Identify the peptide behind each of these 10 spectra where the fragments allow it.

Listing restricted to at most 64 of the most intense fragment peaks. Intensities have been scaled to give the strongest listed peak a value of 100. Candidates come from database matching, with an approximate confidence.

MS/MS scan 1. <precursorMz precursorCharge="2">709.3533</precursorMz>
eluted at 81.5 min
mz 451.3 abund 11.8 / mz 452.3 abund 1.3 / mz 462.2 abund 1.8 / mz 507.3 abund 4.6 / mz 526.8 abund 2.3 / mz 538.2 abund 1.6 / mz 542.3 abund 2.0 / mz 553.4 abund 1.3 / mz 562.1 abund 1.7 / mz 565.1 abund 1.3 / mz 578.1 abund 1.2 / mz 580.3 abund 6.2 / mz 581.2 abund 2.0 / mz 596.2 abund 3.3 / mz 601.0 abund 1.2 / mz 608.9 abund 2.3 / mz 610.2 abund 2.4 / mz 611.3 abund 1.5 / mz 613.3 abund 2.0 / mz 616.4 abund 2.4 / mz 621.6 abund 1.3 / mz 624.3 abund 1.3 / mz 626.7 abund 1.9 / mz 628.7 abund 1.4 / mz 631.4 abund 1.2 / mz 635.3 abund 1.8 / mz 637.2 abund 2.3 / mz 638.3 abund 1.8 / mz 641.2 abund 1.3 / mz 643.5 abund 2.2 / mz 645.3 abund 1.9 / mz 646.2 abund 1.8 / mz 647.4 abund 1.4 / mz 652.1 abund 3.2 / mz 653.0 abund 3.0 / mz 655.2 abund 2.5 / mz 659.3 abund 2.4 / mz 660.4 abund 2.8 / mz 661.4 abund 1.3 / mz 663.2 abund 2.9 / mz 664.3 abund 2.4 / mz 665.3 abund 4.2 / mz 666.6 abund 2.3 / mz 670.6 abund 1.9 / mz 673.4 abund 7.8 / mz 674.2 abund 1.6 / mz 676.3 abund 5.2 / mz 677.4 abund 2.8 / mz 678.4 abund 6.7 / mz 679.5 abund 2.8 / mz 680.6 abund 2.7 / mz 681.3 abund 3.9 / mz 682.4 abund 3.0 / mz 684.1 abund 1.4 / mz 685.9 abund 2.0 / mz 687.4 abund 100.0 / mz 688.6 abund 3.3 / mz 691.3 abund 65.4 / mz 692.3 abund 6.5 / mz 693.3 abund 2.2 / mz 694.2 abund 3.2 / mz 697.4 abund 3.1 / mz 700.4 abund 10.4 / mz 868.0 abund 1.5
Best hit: none found

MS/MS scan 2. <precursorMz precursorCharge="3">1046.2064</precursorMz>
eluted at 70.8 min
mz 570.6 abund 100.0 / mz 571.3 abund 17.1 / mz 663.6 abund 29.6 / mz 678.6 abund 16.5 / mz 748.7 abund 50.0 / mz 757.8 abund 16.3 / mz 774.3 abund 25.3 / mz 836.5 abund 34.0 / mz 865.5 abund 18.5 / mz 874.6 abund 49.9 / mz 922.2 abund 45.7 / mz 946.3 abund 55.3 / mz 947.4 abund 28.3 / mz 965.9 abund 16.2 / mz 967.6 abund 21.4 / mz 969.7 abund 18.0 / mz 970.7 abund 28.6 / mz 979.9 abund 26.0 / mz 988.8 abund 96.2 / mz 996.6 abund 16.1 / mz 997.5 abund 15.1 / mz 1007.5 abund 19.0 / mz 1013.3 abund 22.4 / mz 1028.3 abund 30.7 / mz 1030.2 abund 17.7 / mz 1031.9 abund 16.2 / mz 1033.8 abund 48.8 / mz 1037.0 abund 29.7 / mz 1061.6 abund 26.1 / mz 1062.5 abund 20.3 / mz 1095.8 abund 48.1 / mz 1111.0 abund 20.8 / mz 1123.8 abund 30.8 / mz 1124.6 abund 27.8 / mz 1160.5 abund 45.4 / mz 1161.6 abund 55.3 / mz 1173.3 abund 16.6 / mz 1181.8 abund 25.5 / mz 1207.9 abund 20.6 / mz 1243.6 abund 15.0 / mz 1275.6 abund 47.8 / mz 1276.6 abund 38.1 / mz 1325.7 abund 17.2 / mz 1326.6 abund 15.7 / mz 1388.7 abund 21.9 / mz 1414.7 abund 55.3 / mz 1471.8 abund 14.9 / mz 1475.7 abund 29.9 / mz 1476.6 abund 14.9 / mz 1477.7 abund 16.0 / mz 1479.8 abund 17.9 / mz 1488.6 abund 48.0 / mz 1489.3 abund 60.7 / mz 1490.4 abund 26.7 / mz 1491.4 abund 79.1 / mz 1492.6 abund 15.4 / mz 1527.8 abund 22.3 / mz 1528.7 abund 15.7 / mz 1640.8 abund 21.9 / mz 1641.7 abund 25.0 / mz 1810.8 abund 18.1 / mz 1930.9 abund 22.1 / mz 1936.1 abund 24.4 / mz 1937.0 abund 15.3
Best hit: unidentified

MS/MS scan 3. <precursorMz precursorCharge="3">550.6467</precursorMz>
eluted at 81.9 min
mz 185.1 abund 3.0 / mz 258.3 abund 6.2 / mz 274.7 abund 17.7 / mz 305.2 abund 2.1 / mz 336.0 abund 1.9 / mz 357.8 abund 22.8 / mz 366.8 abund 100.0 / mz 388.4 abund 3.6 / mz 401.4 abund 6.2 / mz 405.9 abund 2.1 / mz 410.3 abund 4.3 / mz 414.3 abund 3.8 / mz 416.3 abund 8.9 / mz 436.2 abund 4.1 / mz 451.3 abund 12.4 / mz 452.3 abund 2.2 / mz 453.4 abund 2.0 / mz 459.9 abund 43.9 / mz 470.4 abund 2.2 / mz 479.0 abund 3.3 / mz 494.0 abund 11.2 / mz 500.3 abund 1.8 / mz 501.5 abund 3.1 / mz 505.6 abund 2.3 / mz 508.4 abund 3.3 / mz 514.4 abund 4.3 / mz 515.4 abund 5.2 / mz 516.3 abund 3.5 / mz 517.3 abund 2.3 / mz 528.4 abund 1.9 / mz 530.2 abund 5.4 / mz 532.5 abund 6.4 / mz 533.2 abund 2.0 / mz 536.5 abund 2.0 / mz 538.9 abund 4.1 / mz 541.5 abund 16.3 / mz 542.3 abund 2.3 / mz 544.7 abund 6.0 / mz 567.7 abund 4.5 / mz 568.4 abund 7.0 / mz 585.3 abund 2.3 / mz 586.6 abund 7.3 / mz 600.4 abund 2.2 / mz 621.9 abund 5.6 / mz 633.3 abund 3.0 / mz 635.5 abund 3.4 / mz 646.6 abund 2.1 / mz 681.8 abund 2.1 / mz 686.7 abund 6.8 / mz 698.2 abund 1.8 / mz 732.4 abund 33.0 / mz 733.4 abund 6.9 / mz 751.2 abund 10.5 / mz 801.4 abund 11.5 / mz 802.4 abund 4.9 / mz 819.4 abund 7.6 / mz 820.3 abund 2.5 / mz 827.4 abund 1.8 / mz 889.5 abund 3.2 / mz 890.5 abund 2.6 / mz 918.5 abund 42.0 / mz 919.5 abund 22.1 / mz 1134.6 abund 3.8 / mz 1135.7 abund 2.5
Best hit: [TMTpro]-SRSVPSSLQASAR
Probability correct: 35%
Identified fragments:
274.7 → b2^2
357.8 → y7-18^2
366.8 → y7^2
410.3 → y8^2
416.3 → b5^2
459.9 → b6^2
508.4 → y10^2
530.2 → b2-18
635.5 → b3
732.4 → y7
733.4 → y7+i
801.4 → y8-18
802.4 → y8-18+i
819.4 → y8
820.3 → y8+i
918.5 → b6
919.5 → b6+i

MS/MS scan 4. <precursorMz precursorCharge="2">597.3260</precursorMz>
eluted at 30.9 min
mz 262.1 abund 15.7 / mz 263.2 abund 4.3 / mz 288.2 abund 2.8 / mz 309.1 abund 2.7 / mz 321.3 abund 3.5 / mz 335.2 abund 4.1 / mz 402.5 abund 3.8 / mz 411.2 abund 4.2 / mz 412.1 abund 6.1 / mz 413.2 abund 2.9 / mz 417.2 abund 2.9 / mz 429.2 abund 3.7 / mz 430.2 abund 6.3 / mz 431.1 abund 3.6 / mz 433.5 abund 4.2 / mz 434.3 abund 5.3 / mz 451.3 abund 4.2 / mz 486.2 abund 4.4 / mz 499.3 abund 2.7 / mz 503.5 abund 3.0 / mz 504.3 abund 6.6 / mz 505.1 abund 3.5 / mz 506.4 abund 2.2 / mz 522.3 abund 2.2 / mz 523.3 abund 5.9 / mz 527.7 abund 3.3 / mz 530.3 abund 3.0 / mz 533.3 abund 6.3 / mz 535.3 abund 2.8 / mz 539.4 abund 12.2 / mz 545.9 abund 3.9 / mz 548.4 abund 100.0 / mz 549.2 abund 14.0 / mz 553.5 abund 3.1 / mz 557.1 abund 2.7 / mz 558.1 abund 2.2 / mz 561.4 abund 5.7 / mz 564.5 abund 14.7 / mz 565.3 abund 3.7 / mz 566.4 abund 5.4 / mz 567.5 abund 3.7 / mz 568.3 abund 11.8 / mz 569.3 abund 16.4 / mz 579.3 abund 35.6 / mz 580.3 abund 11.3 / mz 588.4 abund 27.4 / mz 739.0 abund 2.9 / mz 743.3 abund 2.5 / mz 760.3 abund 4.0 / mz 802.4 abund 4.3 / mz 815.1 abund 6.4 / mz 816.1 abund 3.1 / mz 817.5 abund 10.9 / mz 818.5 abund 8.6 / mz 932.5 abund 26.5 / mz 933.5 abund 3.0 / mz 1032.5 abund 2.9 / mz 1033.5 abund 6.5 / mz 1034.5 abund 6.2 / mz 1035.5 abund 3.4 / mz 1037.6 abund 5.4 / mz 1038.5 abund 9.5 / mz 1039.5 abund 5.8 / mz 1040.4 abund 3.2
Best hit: [TMTpro]-EQVVGDSR
Probability correct: 55%
Identified fragments:
262.1 → y2
417.2 → y4-17
533.3 → y5
588.4 → precursor-18^2
817.5 → b5
932.5 → b6
933.5 → b6+i

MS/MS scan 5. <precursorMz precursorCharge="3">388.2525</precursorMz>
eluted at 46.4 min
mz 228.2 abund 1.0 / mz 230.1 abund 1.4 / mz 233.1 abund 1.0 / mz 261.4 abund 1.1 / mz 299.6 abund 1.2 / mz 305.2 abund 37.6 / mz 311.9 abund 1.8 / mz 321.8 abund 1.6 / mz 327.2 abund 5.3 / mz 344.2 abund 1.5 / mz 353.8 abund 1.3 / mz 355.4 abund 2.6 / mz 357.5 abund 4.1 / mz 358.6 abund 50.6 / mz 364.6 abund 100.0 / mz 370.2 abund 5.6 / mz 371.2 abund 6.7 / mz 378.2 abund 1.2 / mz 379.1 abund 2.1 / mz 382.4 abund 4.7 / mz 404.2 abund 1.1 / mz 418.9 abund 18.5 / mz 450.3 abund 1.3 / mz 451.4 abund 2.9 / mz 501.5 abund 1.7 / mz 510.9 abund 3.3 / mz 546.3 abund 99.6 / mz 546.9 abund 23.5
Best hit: not identified

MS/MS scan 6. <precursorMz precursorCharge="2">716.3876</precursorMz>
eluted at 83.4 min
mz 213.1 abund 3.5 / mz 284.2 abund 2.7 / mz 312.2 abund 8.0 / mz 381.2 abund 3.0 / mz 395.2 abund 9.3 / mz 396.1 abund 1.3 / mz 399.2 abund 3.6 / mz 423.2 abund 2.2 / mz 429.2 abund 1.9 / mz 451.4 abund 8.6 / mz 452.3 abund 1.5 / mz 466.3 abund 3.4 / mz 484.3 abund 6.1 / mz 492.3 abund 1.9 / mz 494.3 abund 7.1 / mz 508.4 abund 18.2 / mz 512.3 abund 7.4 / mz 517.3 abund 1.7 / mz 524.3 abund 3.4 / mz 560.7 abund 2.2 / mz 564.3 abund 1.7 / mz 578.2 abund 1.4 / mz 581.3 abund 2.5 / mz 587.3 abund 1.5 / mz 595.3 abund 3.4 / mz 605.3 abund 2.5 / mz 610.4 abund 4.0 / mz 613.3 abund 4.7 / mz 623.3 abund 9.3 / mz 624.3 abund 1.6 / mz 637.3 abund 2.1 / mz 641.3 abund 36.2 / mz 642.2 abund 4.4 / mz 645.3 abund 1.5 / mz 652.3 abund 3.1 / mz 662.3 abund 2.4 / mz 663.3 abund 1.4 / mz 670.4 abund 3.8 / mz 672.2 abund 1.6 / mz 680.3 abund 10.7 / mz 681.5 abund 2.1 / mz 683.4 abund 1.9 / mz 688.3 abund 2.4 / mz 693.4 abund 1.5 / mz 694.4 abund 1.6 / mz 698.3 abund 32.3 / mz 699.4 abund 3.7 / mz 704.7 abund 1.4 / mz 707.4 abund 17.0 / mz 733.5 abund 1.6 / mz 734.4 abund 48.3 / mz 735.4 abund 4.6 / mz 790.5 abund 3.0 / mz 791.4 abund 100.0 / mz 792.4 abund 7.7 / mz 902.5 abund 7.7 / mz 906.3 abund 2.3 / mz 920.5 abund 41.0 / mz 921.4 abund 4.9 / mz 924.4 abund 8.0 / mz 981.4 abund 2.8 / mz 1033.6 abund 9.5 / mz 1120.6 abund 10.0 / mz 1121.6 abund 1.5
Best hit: unassigned

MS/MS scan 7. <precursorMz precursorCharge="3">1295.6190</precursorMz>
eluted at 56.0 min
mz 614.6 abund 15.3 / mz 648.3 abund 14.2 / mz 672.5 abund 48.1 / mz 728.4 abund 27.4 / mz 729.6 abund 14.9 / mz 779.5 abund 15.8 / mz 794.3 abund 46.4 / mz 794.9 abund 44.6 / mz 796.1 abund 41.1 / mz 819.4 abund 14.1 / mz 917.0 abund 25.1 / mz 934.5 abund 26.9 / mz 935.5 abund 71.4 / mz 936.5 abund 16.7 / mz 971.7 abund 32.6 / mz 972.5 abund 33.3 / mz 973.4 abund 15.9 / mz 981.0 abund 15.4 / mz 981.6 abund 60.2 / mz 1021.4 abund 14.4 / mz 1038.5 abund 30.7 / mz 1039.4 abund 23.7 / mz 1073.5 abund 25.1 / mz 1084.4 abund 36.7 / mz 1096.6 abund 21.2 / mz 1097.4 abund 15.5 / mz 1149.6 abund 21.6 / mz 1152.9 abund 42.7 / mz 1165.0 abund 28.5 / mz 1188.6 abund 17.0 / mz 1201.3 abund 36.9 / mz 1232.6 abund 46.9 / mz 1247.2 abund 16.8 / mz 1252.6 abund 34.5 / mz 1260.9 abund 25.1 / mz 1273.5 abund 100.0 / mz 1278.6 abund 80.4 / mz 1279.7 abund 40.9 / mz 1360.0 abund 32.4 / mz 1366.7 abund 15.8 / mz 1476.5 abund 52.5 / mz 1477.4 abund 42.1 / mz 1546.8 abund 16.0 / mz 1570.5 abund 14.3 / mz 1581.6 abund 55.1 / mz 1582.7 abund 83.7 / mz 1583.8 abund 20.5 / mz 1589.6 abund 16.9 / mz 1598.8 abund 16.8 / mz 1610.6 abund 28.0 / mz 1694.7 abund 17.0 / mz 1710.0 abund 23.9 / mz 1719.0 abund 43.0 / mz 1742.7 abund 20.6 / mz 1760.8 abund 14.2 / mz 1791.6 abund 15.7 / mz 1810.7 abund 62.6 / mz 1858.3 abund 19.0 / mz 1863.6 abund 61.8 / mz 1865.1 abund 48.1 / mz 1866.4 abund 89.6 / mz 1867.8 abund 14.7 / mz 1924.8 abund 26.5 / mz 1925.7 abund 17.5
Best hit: [TMTpro]-VSSIQDSQESTDIDDEEDEDDK[TMTpro]ESEK[TMTpro]
Probability correct: 99%
Modified residues: a TMTpro tag on the N-terminus, a TMTpro tag on K22 and a TMTpro tag on K26
Theoretical neutral mass: 3883.8276 Da
Bonds covered: 11 of 25
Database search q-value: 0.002
Stretches of unproven order: V1-Q5, Q8-E9, T11-D12, E16-D18, E19-D20, D21-K26
Identified fragments:
672.5 → y6^2
794.3 → y8^2
819.4 → b5
934.5 → b6
981.0 → y11^2
1021.4 → b7
1038.5 → y12^2
1149.6 → b18^2 or b8
1152.9 → y14^2
1260.9 → y16^2
1278.6 → b9
1279.7 → b9+i
1476.5 → y20^2
1581.6 → b12
1694.7 → b13
1924.8 → b15
1925.7 → b15+i

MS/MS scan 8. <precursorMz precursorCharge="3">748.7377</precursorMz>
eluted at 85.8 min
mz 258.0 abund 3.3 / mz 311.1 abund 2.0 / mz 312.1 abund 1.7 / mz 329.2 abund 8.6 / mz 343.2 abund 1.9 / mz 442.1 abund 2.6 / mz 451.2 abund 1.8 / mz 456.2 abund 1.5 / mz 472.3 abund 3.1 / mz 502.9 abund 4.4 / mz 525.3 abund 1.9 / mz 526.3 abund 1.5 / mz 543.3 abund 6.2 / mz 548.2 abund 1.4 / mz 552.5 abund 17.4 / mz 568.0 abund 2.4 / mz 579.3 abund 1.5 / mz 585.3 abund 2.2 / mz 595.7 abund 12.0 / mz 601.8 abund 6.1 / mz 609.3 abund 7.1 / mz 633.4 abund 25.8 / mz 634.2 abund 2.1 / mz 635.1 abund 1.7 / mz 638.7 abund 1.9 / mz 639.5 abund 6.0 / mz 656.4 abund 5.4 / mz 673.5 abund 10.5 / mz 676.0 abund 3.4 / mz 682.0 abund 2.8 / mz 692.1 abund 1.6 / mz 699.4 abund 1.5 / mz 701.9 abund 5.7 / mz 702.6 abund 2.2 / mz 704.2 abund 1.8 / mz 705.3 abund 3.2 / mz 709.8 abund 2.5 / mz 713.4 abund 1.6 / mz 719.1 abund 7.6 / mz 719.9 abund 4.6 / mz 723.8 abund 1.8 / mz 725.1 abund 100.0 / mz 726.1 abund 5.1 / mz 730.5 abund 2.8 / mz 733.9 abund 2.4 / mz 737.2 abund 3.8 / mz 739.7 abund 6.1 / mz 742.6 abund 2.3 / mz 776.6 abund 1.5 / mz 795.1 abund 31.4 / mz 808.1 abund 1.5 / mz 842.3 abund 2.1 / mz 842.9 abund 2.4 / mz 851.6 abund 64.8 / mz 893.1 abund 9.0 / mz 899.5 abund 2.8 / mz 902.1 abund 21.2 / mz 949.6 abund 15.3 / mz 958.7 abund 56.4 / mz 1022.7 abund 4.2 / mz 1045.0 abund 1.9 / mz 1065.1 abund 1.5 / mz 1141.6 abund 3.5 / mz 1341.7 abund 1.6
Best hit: unidentified

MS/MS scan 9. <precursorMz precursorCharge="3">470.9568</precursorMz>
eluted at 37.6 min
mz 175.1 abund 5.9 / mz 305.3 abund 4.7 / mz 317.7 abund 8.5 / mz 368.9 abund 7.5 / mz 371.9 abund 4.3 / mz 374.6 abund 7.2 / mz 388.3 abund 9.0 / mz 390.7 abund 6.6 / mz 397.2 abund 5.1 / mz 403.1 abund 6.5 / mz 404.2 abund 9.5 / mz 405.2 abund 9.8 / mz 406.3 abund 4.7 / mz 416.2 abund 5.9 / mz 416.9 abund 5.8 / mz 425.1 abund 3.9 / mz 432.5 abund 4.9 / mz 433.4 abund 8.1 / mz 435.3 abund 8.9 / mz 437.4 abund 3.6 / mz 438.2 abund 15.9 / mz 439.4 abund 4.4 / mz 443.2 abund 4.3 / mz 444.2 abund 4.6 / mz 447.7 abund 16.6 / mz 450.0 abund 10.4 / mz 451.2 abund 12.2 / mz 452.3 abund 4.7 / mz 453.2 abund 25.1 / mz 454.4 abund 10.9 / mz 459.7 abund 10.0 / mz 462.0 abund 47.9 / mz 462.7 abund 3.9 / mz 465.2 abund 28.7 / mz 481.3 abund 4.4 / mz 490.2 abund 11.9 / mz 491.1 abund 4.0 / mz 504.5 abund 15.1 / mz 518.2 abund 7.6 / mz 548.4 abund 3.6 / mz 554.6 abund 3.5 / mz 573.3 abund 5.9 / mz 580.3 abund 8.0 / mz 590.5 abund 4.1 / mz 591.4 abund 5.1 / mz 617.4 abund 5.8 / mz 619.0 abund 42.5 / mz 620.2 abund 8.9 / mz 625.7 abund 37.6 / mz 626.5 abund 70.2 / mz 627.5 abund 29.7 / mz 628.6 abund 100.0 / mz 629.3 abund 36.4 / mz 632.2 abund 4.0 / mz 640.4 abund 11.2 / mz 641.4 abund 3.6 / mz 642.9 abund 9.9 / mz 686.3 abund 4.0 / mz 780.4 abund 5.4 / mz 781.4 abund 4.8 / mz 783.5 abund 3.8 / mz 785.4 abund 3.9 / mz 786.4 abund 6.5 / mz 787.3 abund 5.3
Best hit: no reliable match

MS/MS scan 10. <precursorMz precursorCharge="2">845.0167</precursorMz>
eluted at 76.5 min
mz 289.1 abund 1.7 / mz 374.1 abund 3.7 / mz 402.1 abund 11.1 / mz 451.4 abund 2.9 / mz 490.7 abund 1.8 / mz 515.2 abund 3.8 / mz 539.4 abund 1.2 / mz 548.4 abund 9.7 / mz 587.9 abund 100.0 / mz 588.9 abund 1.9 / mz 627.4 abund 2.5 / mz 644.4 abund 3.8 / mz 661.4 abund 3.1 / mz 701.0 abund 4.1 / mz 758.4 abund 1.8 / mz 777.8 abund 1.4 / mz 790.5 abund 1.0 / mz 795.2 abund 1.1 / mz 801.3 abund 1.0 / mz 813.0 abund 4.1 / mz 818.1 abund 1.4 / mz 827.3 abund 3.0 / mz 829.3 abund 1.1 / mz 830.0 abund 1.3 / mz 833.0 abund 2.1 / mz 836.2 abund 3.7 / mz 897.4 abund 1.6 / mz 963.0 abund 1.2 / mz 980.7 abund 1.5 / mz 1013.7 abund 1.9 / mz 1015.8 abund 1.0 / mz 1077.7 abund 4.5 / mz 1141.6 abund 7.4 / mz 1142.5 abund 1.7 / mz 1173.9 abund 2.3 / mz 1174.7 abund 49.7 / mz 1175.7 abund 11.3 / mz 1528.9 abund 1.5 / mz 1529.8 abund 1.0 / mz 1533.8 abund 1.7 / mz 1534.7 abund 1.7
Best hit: [Acetyl]-MDLLPPK[TMTpro]PK[TMTpro]
Probability correct: 99%
Modified residues: acetylation on the N-terminus, a TMTpro tag on K7 and a TMTpro tag on K9
Theoretical neutral mass: 1688.0192 Da
Bonds covered: 7 of 8
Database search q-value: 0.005
Stretches of unproven order: M1-D2
Identified fragments:
289.1 → b2
374.1 → a3
402.1 → b3
451.4 → y1
515.2 → b4
548.4 → y2
587.9 → y5^2
644.4 → y6^2
701.0 → y7^2
836.2 → precursor-18^2
980.7 → y3
1077.7 → y4
1141.6 → b7
1142.5 → b7+i
1174.7 → y5
1175.7 → y5+i

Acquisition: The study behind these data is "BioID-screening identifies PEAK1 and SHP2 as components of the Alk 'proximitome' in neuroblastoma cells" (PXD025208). This one is from Homo sapiens. The study used BioID proximity labelling to identify proteins near the receptor tyrosine kinase ALK in neuroblastoma cells. Cells expressing inducible ALK-BirA* fusions were stimulated with ALKAL ligands with or without the ALK inhibitor lorlatinib. Biotinylated proteins were pulled down and quantified by TMT multiplexing. The sample: strain: neuroblastoma cell line expressing inducible ALK-BirA*; material: cells; extract: streptavidin pull-down of biotinylated proteins. Cleavage enzyme: trypsin. Instrument and fragmentation method: Orbitrap Fusion Lumos, CID. Fragment tolerance: 0.5 m/z.